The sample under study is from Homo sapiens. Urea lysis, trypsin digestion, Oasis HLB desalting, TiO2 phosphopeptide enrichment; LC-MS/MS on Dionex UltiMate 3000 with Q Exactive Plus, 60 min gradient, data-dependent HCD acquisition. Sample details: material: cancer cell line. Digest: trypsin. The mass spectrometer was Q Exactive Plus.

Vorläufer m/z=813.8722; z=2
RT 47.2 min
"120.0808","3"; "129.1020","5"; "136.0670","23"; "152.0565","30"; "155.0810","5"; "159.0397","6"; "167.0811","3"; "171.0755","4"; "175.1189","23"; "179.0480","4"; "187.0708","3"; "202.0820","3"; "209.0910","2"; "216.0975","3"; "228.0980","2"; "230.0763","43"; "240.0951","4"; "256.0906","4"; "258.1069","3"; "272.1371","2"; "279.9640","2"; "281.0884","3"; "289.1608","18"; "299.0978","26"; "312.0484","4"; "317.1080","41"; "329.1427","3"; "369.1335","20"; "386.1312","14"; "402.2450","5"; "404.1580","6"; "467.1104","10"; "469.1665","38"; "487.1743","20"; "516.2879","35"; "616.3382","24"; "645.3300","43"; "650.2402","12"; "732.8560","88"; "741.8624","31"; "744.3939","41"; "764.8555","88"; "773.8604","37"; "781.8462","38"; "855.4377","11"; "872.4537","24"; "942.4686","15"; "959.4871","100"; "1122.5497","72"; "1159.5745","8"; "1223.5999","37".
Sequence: [+43.0058]-DASSTYSQVENLNR
Est. probability: 90%
Calculated monoisotopic mass: 1625.7281 Da
Protein match: Leucine-rich repeat and WD repeat-containing protein 1 (LRWD1, Q9UFC0)
Residues: 126-139
Taxon: Homo sapiens
Neutral mass: 1625.730 Da
Ion assignments: {"159.0397": "b1", "175.1189": "y1", "202.0820": "a2", "216.0975": "internal SQ", "230.0763": "b2", "272.1371": "y2-NH3", "289.1608": "y2", "299.0978": "b3-H2O", "317.1080": "b3", "386.1312": "b4-H2O", "402.2450": "y3", "487.1743": "b5-H2O", "516.2879": "y4", "645.3300": "y5", "650.2402": "b6-H2O", "744.3939": "y6", "872.4537": "y7", "942.4686": "y8-NH3", "959.4871": "y8", "1122.5497": "y9", "1223.5999": "y10"}